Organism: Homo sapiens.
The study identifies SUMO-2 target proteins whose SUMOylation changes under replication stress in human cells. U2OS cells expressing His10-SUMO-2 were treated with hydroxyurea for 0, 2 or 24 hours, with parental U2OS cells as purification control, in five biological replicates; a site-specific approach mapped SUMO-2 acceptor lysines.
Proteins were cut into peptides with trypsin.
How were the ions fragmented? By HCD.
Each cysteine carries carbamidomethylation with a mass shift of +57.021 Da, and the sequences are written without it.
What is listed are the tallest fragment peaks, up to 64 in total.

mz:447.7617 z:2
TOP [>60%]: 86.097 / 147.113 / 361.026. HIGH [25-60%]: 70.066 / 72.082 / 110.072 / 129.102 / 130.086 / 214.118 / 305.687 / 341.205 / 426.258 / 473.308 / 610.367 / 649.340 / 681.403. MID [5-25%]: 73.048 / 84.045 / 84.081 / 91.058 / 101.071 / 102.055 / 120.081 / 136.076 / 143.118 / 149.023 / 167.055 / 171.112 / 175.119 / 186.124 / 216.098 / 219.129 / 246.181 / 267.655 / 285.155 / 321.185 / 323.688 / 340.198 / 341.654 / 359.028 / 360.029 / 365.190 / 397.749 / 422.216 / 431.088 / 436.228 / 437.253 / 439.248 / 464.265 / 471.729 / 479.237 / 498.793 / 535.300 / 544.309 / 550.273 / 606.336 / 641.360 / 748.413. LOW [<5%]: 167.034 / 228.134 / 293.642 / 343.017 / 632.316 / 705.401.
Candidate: [+43.0058]-GIAHGAVVK (prob. 0.99)
PTMs: carbamylation on the N-terminus; Monoisotopic mass: 893.5083 Da; Error: +0.6 ppm; Share of listed intensity explained: 60%; Protein match: Zinc finger protein 644 (ZNF644, Q9H582); Location: 545-553; Organism: Homo sapiens; Neutral mass: 893.509 Da; Order not fixed by the main ion series: none
Assigned peaks: imm. V (72.082), imm. K-NH3 (84.081), imm. L/I (86.097), imm. H (110.072), y(1)-H2O (129.102), y(1)-NH3 (130.086), int(AV-CO) (143.118), y(1) (147.113), int(AV) (171.112), a(2) (186.124), b(2) (214.118), int(GAV) (228.134), y(2) (246.181), b(3) (285.155), y(6)++ (305.687), y(7)++ (341.205), y(8)++ (397.749), b(4) (422.216), precursor-NH3++ (439.248), y(5) (473.308), b(5) (479.237), b(6) (550.273), y(6) (610.367), b(7) (649.340), y(7) (681.403), b(8) (748.413)